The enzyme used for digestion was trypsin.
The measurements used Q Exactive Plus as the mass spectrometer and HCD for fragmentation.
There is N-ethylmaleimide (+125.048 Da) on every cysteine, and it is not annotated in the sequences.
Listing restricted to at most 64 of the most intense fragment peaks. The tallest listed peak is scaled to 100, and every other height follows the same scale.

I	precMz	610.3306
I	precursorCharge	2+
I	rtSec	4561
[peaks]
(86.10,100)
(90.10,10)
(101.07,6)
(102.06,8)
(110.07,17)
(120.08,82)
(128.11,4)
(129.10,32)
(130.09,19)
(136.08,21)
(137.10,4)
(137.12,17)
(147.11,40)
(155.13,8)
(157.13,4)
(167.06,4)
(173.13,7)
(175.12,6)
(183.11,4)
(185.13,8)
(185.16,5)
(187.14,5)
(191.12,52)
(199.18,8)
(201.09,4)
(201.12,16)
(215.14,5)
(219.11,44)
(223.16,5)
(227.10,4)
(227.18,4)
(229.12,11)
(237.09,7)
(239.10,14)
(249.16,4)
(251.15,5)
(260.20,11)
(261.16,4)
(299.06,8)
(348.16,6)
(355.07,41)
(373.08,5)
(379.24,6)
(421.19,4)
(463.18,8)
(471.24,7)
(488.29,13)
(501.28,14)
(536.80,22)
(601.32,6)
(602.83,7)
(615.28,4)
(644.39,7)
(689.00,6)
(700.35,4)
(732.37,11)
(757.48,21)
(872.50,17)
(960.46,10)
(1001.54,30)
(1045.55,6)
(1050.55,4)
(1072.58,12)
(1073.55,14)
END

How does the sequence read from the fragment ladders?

Precursor record: m/z 610.3306 | charge 2+ | neutral mass 1218.647 Da.

y series, reading in from the C-terminus, initial value water plus a proton (19.018):
y1 147.11: +128.09 = K
y2 260.20: +113.09 = L/I
y4 488.29: +228.09 = possibly M + P, or N + N (order not shown)
y5 644.39: +156.10 = R
y6 757.48: +113.09 = L/I
y7 872.50: +115.02 = D
y8 1001.54: +129.04 = E
y9 1072.58: +71.04 = A
MH+ minus the last y ion: 147.07 = F

In the b series, reading runs from the N-terminus and begins at a proton (1.007):
b2 219.11: +218.10 = possibly A + F (order not shown)
b3 348.16: +129.05 = E
b4 463.18: +115.02 = D
b6 732.37: +269.19 = possibly L/I + R (order not shown)
b8 960.46: +228.09 = possibly M + P, or N + N (order not shown)
b9 1073.55: +113.09 = L/I
Last b ion to MH+ minus water: 128.09 = K

Result: FAEDLR[228.09]LK, incomplete where a mass is shown. L stands for leucine or isoleucine, which have the same mass.

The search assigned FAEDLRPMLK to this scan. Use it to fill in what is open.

Gap 228.09 -> PM (228.093)
The whole peptide comes to 1218.643 Da, against 1218.647 measured.

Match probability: 0.99
Identified fragments:
86.10,imm. L/I
102.06,imm. E
120.08,imm. F
129.10,y(1)-H2O
130.09,y(1)-NH3
147.11,y(1)
191.12,a(2)
201.09,int AE
201.12,int DL-CO
219.11,b(2)
229.12,int DL
260.20,y(2)
348.16,b(3)
379.24,y(6)++
463.18,b(4)
488.29,y(4)
501.28,y(8)++
536.80,y(9)++
601.32,precursor-H2O++
644.39,y(5)
732.37,b(6)
757.48,y(6)
872.50,y(7)
960.46,b(8)
1001.54,y(8)
1045.55,a(9)
1072.58,y(9)
1073.55,b(9)